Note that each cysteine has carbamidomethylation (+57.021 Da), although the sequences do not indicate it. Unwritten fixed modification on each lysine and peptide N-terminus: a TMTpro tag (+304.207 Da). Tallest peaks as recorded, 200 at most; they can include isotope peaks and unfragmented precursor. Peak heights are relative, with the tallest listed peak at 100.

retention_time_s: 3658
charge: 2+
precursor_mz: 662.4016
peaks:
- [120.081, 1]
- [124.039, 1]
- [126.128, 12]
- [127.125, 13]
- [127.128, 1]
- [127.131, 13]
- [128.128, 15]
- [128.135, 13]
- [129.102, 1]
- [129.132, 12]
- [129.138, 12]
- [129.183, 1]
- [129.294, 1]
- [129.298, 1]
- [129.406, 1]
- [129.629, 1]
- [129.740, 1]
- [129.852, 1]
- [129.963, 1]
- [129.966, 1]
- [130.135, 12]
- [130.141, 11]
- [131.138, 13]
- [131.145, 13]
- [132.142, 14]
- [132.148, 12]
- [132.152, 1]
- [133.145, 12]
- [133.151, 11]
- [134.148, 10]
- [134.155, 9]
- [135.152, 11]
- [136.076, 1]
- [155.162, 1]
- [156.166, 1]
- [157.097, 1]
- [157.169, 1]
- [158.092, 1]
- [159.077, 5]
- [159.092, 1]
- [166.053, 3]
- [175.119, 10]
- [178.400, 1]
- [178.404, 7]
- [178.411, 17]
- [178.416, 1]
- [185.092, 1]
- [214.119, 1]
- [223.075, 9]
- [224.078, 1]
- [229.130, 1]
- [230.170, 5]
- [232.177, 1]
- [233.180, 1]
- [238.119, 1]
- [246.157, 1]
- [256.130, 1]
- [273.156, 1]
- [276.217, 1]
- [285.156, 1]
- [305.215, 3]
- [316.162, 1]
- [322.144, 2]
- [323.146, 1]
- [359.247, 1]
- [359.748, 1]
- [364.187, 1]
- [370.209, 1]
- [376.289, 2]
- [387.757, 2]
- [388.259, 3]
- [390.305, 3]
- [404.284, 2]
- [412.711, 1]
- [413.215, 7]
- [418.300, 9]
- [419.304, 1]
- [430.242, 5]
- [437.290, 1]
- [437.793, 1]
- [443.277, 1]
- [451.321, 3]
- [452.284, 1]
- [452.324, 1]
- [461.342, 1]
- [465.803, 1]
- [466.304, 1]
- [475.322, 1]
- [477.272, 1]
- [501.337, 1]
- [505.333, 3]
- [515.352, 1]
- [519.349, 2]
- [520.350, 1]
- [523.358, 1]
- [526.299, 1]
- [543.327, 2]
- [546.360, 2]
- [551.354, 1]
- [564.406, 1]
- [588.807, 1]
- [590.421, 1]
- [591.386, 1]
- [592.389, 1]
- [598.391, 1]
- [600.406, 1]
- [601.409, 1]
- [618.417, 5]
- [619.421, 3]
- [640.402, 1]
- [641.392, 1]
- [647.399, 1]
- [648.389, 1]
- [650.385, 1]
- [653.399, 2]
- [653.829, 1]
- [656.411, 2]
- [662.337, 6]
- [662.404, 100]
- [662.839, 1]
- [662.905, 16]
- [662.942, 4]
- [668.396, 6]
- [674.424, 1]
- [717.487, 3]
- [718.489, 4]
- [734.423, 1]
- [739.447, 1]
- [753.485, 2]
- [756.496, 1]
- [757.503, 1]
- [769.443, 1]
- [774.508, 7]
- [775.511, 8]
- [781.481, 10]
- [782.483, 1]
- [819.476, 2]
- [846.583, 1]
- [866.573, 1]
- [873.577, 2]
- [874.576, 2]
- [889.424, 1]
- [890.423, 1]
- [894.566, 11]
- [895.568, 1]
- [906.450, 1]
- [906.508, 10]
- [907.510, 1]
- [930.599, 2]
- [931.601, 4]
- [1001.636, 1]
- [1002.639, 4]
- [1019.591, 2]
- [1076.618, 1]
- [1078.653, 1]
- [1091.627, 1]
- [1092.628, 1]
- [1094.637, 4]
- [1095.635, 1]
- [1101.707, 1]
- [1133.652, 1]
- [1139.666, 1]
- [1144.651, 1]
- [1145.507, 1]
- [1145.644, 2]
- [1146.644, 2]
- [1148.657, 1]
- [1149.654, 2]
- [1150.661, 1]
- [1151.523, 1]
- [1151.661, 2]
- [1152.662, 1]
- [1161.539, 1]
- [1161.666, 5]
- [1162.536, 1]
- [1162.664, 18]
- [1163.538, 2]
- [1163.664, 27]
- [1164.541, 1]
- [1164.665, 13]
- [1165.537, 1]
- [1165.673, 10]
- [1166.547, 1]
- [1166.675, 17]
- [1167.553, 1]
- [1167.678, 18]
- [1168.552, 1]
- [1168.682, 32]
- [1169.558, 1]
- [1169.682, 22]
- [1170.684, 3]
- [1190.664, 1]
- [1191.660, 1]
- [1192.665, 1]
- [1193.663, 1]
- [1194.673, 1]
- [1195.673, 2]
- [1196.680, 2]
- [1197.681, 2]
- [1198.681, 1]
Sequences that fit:
1. LSYLLPSAR (firm)
Modifications: only the fixed ones
Molecular formula: C55[13C]7H103N13[15N]2O16
Calculated mass: 1322.7883 Da
Bonds covered: 7 of 8
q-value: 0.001
Organism: Homo sapiens
Residues whose order the peaks leave open: P6-S7
Ions assigned: 126.128 = reporter | 127.125 = reporter | 127.128 = reporter | 127.131 = reporter | 128.128 = reporter | 128.135 = reporter | 129.132 = reporter | 129.138 = reporter | 130.135 = reporter | 130.141 = reporter | 131.138 = reporter | 131.145 = reporter | 132.142 = reporter | 132.148 = reporter | 132.152 = reporter | 133.145 = reporter | 133.151 = reporter | 134.148 = reporter | 134.155 = reporter | 135.152 = reporter | 136.076 = immonium Y | 158.092 = y1-NH3+ | 175.119 = y1+ | 229.130 = y2-NH3+ | 238.119 = int. PSA-H2O | 246.157 = y2+ | 256.130 = int. PSA | 305.215 = tag ion | 316.162 = y3-NH3+ | 364.187 = int. SYL | 390.305 = a1+ | 413.215 = y4-NH3+ | 418.300 = b1+ | 419.304 = b1+ isotope | 430.242 = y4+ | 477.272 = int. SYLL | 505.333 = b2+ | 526.299 = y5-NH3+ | 543.327 = y5+ | 640.402 = a3+ | 650.385 = b3-H2O+ | 653.399 = parent-H2O++ | 656.411 = y6+ | 662.404 = parent++ | 662.905 = parent++ isotope | 668.396 = b3+ | 753.485 = a4+ | 781.481 = b4+ | 782.483 = b4+ isotope | 819.476 = y7+ | 866.573 = a5+ | 894.566 = b5+ | 895.568 = b5+ isotope | 906.508 = y8+ | 907.510 = y8+ isotope | 1078.653 = b7+

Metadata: organism=Homo sapiens. Recorded for this sample: strain: HCT116; material: cell lysate; extract: soluble fraction after 48-58 °C heat gradient; multiplexed treatments: water control, O-acetyl-ADP-ribose, ADP-ribose, nicotinamide, NAD, AMP (1 mM each). Digestion protease: trypsin. Note that the data were acquired on Orbitrap Fusion Lumos with HCD fragmentation.